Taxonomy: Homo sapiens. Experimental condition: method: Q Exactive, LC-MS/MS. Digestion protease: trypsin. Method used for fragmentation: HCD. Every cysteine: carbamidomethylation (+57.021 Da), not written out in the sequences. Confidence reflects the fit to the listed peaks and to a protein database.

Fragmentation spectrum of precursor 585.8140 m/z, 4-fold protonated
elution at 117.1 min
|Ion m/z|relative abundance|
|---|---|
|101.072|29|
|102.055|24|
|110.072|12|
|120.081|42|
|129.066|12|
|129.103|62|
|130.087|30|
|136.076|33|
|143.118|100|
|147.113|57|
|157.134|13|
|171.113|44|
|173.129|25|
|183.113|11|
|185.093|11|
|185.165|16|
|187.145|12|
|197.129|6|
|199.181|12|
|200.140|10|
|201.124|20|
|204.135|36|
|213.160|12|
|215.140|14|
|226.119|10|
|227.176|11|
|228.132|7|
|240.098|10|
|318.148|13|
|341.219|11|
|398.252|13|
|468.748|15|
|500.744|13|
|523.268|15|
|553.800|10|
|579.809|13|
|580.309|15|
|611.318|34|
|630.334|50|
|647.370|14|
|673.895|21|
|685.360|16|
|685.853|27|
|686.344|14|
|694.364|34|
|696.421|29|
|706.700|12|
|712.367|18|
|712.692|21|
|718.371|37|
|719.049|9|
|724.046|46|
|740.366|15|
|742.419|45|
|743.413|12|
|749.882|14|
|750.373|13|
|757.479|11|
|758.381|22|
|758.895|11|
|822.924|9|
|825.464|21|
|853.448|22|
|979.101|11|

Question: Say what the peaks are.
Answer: 147.11 y1; 204.14 y2; 523.27 y9^2; 579.81 y10^2; 630.33 y11^2; 694.36 y12^2; 724.05 y19^3; 171.11 b2; 398.25 b4; 696.42 b7; 825.46 b8; 129.10 y1-18; 130.09 y1-17; 686.34 y6-18; 685.36 y12-18^2; 685.85 y12-17^2; 749.88 y13-17^2; 468.75 b9-17^2; 143.12 a2; 187.15 int. TL-28; 197.13 int. TL-18; 215.14 int. TL; 101.07 imm(Q); 102.06 imm(E); 580.31 y10^2+i

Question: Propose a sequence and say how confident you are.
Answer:
1) GLARLGQEQQTLNRALEEEGK	near certain, 99%